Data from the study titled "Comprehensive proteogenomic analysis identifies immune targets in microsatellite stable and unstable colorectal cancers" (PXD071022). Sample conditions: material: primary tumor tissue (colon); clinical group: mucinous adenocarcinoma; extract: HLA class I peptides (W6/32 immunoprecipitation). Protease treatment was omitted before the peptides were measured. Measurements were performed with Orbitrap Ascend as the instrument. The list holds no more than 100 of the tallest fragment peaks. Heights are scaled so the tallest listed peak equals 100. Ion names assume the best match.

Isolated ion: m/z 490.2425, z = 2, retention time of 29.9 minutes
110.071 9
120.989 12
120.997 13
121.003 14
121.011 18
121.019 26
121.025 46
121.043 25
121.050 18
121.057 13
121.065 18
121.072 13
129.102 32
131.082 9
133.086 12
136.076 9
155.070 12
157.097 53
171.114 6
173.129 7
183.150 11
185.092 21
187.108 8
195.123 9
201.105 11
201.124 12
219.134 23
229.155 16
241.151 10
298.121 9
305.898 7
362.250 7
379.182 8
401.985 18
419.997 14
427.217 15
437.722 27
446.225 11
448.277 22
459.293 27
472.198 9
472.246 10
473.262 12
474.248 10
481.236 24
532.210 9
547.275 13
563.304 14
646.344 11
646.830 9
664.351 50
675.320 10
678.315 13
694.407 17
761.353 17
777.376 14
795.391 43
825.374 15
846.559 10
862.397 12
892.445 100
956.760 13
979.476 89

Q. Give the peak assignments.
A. 157.097 [a2]; 185.092 [b2]; 201.124 [y2-18]; 219.134 [y2]; 298.121 [b3-18]; 437.722 [y8-18^2]; 446.225 [int(TDTK)]; 448.277 [y4]; 481.236 [parent-18^2]; 532.210 [b5]; 563.304 [y5]; 646.344 [y6-18]; 664.351 [y6]; 761.353 [b7]; 777.376 [y7-18]; 795.391 [y7]; 862.397 [b8]; 892.445 [y8]; 979.476 [parent]

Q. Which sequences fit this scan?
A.
#1 SPMTDTKTV: 99%